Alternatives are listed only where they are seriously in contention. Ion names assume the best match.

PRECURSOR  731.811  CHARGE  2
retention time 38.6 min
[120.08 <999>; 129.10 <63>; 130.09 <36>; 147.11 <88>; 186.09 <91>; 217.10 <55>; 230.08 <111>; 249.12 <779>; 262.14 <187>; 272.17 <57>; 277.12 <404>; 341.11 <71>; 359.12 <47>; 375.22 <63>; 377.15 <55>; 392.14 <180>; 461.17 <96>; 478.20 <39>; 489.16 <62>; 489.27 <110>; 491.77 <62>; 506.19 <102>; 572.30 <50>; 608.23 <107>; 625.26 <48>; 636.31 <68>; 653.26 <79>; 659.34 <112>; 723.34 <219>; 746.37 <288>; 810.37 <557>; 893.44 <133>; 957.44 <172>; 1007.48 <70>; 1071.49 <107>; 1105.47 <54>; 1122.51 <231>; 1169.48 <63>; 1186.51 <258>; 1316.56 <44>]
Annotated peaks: 120.08: F immonium, 129.10: y1-H2O, 130.09: y1-NH3, 147.11: y1, 230.08: DN internal, 249.12: a2, 262.14: y2, 277.12: b2, 341.11: EDN-H2O internal, 359.12: EDN internal, 375.22: y3, 377.15: DNF internal, 392.14: b3, 478.20: a4, 489.16: b4-NH3, 489.27: y4, 506.19: b4, 572.30: y5-CH4SO, 653.26: b5, 659.34: y6-CH4SO, 723.34: y6, 746.37: y7-CH4SO, 810.37: y7, 893.44: y8-CH4SO, 957.44: y8, 1007.48: y9-CH4SO, 1071.49: y9, 1122.51: y10-CH4SO, 1169.48: y10-NH3, 1186.51: y10
Possible identities:
* FEDNFSSM(+15.99)NLDK (99%)
Molecular formula: C62H91N15O24S
Explained intensity: 89%
Protein: Inositol polyphosphate 5-phosphatase OCRL (OCRL, Q01968)
Protein positions: 151-162

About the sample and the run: In terms of species, the sample is from Homo sapiens. Frag. method: HCD.